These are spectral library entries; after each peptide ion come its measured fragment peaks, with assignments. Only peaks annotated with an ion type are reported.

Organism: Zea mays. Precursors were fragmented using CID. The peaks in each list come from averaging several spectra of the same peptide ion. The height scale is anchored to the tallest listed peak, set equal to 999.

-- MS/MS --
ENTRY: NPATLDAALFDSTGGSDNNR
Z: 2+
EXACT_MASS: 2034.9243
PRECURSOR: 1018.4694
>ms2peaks
212.100; 306 "b2"
266.110; 165 "b3-NH3"
283.137; 560 "b3"
289.157; 155 "y2"
366.172; 149 "b4-H2O"
403.197; 549 "y3"
480.229; 144 "b5-NH3"
594.278; 280 "b6-H2O"
595.255; 175 "b6-NH3"
612.298; 348 "b6"
655.329; 110 "a7"
666.288; 325 "b7-NH3"
683.328; 651 "b7"
719.296; 638 "y7"
754.368; 999 "b8"
755.360; 520 "b8 iso1"
820.334; 541 "y8"
849.433; 118 "b9-H2O"
867.456; 419 "b9"
907.372; 798 "y9"
997.505; 149 "b10-NH3"
1009.455; 296 "precursor-H2O 2+"
1129.531; 389 "b11"
1169.471; 986 "y11"
1282.560; 568 "y12"
1353.574; 196 "y13"
Estimated confidence: 99%

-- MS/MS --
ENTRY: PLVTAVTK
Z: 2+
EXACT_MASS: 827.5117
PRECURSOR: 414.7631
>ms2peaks
183.145; 32 "a2"
211.141; 76 "b2"
230.146; 34 "y2-H2O"
248.157; 166 "y2"
296.192; 37 "LVT-H2O internal"
310.207; 51 "b3"
314.200; 48 "LVT internal"
329.211; 21 "y3-H2O"
347.223; 136 "y3"
371.221; 67 "VTAV internal"
373.202; 47 "TAVT internal"
385.238; 118 "LVTA internal"
393.241; 46 "b4-H2O"
411.253; 46 "b4"
418.259; 157 "y4"
454.297; 60 "a5"
464.280; 95 "b5-H2O"
482.289; 190 "b5"
483.286; 31 "b5 iso1"
501.292; 29 "y5-H2O"
519.305; 508 "y5"
553.364; 42 "a6"
581.357; 61 "b6"
600.362; 96 "y6-H2O"
618.372; 999 "y6"
713.448; 47 "y7-H2O"
731.453; 841 "y7"
Estimated confidence: 99%

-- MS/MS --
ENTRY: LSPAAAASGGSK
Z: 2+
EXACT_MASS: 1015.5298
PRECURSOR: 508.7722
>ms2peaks
141.102; 58 "PA-CO internal"
169.099; 131 "PA internal"
173.128; 52 "a2"
201.124; 109 "b2"
240.134; 100 "PAA internal"
311.169; 33 "PAAA internal"
408.714; 999 "y10 2+"
435.223; 153 "y5"
452.230; 76 "y11 2+"
499.765; 25 "precursor-H2O 2+"
506.262; 285 "y6"
577.298; 499 "y7"
648.336; 944 "y8"
719.374; 796 "y9"
816.426; 820 "y10"
Estimated confidence: 99%